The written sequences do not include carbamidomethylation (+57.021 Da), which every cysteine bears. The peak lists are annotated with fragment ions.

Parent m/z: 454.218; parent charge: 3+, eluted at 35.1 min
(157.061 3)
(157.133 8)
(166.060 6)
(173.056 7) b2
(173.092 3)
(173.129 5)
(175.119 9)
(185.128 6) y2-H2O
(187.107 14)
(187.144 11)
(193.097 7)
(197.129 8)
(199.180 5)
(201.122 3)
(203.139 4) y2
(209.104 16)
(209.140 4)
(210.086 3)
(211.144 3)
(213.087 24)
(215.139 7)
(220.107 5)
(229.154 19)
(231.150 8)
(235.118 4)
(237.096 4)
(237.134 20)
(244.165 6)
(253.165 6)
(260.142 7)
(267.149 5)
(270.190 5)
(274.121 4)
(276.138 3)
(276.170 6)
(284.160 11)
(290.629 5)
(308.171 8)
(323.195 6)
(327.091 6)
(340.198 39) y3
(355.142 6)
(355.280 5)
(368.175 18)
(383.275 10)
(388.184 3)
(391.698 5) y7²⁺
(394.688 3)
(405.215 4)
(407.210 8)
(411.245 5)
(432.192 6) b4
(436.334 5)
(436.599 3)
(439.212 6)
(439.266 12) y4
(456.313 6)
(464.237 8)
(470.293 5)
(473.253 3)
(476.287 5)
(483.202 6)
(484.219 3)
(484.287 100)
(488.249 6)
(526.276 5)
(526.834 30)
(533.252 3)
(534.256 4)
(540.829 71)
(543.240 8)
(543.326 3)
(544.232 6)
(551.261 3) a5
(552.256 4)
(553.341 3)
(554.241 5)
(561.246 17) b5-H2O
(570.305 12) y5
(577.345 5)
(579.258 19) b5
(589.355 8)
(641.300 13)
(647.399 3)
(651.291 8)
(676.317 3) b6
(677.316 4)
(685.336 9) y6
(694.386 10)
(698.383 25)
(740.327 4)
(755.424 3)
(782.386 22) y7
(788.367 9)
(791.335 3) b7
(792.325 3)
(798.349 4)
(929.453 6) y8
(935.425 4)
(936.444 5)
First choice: DGMKFPDMVHAL
Probability correct: 99%
Other candidates: none found
PTMs: none | Share of listed intensity explained: 19% | Cleavages seen: 8 of 11 | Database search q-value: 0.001 | Precursor neutral mass: 1359.632 Da | Termini: one end was not made by the enzyme

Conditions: Organism of origin: Nicotiana benthamiana. Conditions of this sample: material: leaf; treatment: vehicle (DMSO). The proteins underwent trypsin digestion. Acquired on Q Exactive with HCD.